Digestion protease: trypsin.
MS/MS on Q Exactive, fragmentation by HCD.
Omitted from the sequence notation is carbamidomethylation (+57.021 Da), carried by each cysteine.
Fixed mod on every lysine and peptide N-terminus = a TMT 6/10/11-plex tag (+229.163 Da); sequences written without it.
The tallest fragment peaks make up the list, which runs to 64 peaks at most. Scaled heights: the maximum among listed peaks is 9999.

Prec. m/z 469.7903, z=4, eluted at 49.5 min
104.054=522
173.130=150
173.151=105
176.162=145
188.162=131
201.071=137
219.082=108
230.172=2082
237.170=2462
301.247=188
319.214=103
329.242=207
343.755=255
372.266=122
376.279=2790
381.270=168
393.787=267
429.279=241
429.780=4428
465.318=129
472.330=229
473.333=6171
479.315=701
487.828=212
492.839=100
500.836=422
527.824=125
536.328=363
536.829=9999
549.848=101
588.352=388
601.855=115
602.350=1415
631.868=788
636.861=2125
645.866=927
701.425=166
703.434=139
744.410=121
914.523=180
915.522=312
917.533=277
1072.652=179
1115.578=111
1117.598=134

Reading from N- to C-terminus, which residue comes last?
Lysine [K].

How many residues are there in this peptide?
It contains 11 residues.

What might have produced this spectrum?
VKGDVDMSLPK
Conf.: almost certain, 99%
Other candidates: -

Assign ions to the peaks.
[(376.279, "y1"), (473.333, "y2"), (237.170, "y2++"), (329.242, "b1"), (343.755, "b2++"), (372.266, "b3++"), (429.780, "b4++"), (479.315, "b5++"), (1072.652, "b6"), (536.829, "b6++"), (602.350, "b7++"), (645.866, "b8++"), (527.824, "b6-H2O++"), (636.861, "b8-H2O++"), (301.247, "a1"), (201.071, "int(MS-H2O)"), (219.082, "int(MS)"), (104.054, "immonium M"), (230.172, "tag ion")]

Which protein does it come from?
AHNAK nucleoprotein (Ahnak, E9Q616, Mus musculus), residues 2833 to 2843.

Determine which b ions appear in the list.
b1, b2, b3, b4, b5, b6, b7 and b8.

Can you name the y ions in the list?
y1 and y2.

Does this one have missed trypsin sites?
The missed-cleavage count is 1, with no cut after K2.